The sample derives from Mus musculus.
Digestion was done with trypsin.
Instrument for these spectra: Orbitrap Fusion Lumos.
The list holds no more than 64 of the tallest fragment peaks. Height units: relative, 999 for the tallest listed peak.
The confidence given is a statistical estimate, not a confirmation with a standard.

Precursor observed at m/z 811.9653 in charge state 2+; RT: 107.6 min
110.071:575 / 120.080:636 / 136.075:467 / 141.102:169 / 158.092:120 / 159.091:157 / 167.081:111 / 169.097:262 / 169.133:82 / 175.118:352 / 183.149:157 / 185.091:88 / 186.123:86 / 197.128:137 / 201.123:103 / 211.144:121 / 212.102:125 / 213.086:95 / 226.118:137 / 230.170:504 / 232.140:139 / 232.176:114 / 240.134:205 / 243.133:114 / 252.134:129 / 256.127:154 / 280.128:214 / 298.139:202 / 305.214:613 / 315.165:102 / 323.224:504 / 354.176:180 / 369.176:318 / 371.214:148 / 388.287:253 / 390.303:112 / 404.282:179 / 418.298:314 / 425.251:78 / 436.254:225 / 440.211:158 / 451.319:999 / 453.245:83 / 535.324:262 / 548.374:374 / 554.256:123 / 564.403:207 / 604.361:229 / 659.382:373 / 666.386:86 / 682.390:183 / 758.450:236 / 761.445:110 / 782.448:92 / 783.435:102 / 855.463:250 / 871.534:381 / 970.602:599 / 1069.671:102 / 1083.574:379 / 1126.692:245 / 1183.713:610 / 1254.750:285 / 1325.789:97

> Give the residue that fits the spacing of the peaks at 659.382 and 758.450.
Gap of 99.068 observed, consistent with residue mass 99.068 for valine (V).

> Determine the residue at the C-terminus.
Arginine [R].

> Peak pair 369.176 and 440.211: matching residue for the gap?
The gap amounts to 71.035; the matching residue is alanine (A) at residue mass 71.037.

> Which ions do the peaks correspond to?
1183.713: y13 | 970.602: y10 | 871.534: y9 | 659.382: y7 | 175.118: y1 | 369.176: b4 | 1254.750: y14 | 1126.692: y12 | 758.450: y8 | 280.128: b3-H2O | 240.134: internal PAA | 298.139: b3 | 354.176: internal PAAGG | 440.211: b5 | 256.127: internal SPA | 232.140: y2 | 554.256: b7 | 158.092: y1-NH3 | 1069.671: y11 | 315.165: internal GSGL | 1325.789: y15 | 453.245: internal PAAGGV

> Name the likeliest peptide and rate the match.
(+42.01)-ASPAAGGVVIVGSGLIGR
Conf.: almost certain

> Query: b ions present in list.
b3, b4, b5 and b7.